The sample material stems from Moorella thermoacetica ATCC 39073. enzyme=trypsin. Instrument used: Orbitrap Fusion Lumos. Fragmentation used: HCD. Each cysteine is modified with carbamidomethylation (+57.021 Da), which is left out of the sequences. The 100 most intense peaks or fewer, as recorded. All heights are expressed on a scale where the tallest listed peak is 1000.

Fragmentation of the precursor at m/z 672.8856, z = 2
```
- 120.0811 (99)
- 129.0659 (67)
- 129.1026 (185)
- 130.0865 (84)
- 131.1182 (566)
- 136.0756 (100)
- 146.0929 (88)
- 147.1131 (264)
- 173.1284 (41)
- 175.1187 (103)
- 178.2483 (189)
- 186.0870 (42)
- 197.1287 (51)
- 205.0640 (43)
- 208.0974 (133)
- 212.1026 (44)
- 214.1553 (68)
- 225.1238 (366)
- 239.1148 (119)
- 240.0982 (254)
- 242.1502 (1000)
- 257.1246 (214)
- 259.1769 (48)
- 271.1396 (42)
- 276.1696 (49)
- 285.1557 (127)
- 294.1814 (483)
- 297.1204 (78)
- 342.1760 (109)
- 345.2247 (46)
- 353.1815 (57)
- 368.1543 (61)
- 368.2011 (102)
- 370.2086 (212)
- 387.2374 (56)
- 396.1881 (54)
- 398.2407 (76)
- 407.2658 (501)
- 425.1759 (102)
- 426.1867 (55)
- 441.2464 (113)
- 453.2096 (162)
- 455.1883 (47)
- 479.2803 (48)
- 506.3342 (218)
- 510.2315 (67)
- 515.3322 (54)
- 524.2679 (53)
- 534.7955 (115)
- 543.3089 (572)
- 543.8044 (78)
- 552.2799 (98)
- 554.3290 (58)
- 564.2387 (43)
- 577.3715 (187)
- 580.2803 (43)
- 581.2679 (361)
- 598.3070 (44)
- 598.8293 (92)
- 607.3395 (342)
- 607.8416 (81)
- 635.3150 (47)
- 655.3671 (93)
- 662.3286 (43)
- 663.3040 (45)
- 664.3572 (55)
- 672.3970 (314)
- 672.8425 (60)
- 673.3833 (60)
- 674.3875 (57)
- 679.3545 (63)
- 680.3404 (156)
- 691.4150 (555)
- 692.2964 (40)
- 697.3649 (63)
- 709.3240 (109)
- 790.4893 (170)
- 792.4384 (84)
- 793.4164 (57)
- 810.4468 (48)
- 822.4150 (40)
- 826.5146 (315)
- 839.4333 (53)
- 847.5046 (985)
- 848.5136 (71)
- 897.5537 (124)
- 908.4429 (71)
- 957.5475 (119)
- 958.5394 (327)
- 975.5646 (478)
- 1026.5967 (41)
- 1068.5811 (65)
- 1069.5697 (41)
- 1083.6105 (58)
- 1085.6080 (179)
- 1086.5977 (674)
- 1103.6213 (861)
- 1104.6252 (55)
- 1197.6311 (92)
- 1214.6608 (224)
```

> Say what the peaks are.
147.1131 y_1 +K, 294.1814 y_2 +F, 407.2658 y_3 +L, 506.3342 y_4 +V, 577.3715 y_5 +A, 691.4150 y_6 +N, 790.4893 y_7 +V, 847.5046 y_8 +G, 975.5646 y_9 +Q, 1103.6213 y_10 +Q, 242.1502 b_2 +LQ, 370.2086 b_3 +Q, 839.4333 b_8, 129.1026 y_1-H2O, 130.0865 y_1-NH3, 276.1696 y_2-H2O, 958.5394 y_9-NH3, 1086.5977 y_10-NH3, 1214.6608 y_11-NH3, 225.1238 b_2-NH3, 353.1815 b_3-NH3, 822.4150 b_8-NH3, 214.1553 a_2, 186.0870 internal QG, 257.1246 internal QQ, 271.1396 internal GVN, 285.1557 internal QGV, 342.1760 internal GVNA, 398.2407 internal NAVL, 120.0811 immonium F, 848.5136 y_8 iso1, 1104.6252 y_10 iso1

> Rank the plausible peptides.
LQQQGVNAVLFK
Posterior probability: 99%
Also possible: none

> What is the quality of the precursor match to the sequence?
With a calculated m/z of 672.8853, the error comes to +0.4 ppm.

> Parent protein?
Uncharacterized protein (Moth_0214, Q2RLZ0), residues 65 to 76; the same sequence is also encoded elsewhere (other genes: 3).

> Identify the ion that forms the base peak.
At m/z 242.1502 the ion is b_2, which denotes the first 2 residues (LQ), charge 1+.